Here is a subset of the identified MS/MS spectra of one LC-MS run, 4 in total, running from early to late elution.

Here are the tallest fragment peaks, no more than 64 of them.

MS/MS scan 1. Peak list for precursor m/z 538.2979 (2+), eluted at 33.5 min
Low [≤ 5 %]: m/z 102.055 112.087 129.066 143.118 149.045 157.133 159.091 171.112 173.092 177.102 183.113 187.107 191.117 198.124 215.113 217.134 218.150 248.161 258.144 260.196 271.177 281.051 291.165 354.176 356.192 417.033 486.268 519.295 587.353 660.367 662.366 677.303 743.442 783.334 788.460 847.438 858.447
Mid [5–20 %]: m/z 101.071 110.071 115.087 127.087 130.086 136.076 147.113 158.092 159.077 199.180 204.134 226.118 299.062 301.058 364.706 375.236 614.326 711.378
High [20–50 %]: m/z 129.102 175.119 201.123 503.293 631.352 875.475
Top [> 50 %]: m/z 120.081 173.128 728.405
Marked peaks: 175.119: y1+, 375.236: y3+, 503.293: y4+, 631.352: y5+, 728.405: y6+, 364.706: y6++, 875.475: y7+, 201.123: b2+, 158.092: y1-NH3+, 271.177: y2-NH3+, 486.268: y4-NH3+, 614.326: y5-NH3+, 711.378: y6-NH3+, 356.192: y6-NH3++, 858.447: y7-NH3+, 183.113: b2-H2O+, 173.128: a2+, 198.124: int. PQ-CO, 226.118: int. PQ, 354.176: int. PQQ, 101.071: immonium Q, 112.087: immonium R-NH3, 120.081: immonium F
Possible identities:
- SIFPQQSLR	0.99
Mods: none
Cleavages seen: 6 of 8
Source protein: Protein furry homolog-like (FRYL, O94915)
Observed mass: 1074.581 Da

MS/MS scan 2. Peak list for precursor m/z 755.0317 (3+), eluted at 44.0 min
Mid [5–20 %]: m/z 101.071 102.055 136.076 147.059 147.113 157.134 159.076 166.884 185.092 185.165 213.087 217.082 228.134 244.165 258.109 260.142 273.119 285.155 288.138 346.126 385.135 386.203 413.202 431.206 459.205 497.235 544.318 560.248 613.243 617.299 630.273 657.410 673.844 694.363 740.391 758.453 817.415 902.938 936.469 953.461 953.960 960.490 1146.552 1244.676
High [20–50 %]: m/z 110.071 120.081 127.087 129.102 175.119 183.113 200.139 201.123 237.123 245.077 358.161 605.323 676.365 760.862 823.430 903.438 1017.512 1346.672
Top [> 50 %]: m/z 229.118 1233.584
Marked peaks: 175.119: y1+, 605.323: y5+, 676.365: y6+, 823.430: y7+, 960.490: y8+, 1017.512: y9+, 1146.552: y10+, 1233.584: y11+, 617.299: y11++, 1346.672: y12+, 673.844: y12++, 129.102: a1+, 273.119: int. TGN, 285.155: int. GNL, 346.126: int. DET, 386.203: int. TGNL, 102.055: immonium E, 110.071: immonium H, 120.081: immonium F
Possible identities:
- (+43.01)-LDETGNLMISEGHFASETIR	0.90
Mods: carbamylation on the N-terminus
Cleavages seen: 9 of 19
Source protein: Spectrin alpha chain, non-erythrocytic 1 (SPTAN1, Q13813)
Observed mass: 2262.073 Da

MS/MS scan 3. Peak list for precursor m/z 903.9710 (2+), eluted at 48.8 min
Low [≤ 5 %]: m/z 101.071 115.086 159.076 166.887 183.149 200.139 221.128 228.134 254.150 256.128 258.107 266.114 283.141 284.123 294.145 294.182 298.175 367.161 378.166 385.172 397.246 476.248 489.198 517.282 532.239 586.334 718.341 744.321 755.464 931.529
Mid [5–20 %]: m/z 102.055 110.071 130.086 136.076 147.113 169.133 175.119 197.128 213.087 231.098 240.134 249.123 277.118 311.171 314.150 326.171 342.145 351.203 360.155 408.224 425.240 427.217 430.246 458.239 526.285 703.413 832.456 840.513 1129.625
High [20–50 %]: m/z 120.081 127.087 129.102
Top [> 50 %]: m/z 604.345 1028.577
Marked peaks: 147.113: y1+, 294.182: y2+, 351.203: y3+, 408.224: y4+, 604.345: y6+, 703.413: y7+, 832.456: y8+, 931.529: y9+, 1028.577: y10+, 1129.625: y11+, 231.098: b2+, 378.166: b3+, 129.102: y1-H2O+, 130.086: y1-NH3+, 213.087: b2-H2O+, 360.155: b3-H2O+, 489.198: b4-H2O+, 102.055: a1+, 169.133: int. PV-CO, 197.128: int. PV, 221.128: int. TF-CO, 249.123: int. TF, 254.150: int. PVG, 277.118: int. FE, 298.175: int. TPV, 311.171: int. PVGG, 326.171: int. PVE, 425.240: int. PVEV, 427.217: int. TPVE, 458.239: int. PVGGF, 120.081: immonium F
Possible identities:
- ETFEK(+43.01)TPVEVPVGGFK	0.99
Mods: carbamylation on K5
Cleavages seen: 12 of 15
Source protein: Plectin (PLEC, Q15149)
Observed mass: 1805.927 Da

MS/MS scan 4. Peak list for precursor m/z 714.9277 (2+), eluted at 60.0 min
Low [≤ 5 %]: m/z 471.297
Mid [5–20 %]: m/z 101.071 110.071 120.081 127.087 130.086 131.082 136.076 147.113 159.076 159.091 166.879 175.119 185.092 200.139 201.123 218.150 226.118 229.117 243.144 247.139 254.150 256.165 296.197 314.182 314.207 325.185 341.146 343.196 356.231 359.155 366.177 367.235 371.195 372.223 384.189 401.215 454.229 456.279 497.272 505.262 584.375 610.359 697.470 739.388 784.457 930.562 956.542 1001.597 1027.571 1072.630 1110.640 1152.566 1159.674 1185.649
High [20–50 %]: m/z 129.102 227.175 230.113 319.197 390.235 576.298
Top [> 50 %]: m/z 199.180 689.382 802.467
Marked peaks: 147.113: y1+, 218.150: y2+, 319.197: y3+, 390.235: y4+, 505.262: y5+, 576.298: y6+, 689.382: y7+, 802.467: y8+, 930.562: y9+, 1001.597: y10+, 1072.630: y11+, 1159.674: y12+, 130.086: y1-NH3+, 200.139: y2-H2O+, 201.123: y2-NH3+, 372.223: y4-H2O+, 784.457: y8-H2O+, 610.359: b6-NH3+, 129.102: a1+, 131.082: int. SA-CO, 159.076: int. SA, 199.180: int. IL-CO, 227.175: int. IL, 230.113: int. SAA, 343.196: int. LSAA, 359.155: int. ADAT, 371.195: int. LADA
Possible identities:
- (+43.01)-LLSAAKILADATAK	0.85
- LLSAAK(+43.01)ILADATAK	0.10
Mods: carbamylation on the N-terminus
Cleavages seen: 12 of 13
Source protein: Talin-1 (TLN1, Q9Y490)
Observed mass: 1427.841 Da

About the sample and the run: Sampled organism(s): Homo sapiens. Sample conditions: clinical group: histologically normal; time: adult; material: CD4+ T cells; extract: SDS-PAGE gel protein fractionation; method: gel fractionation, LTQ Orbitrap Velos; fraction: 39. Digestion was done with trypsin. Fragmentation was carried out by HCD.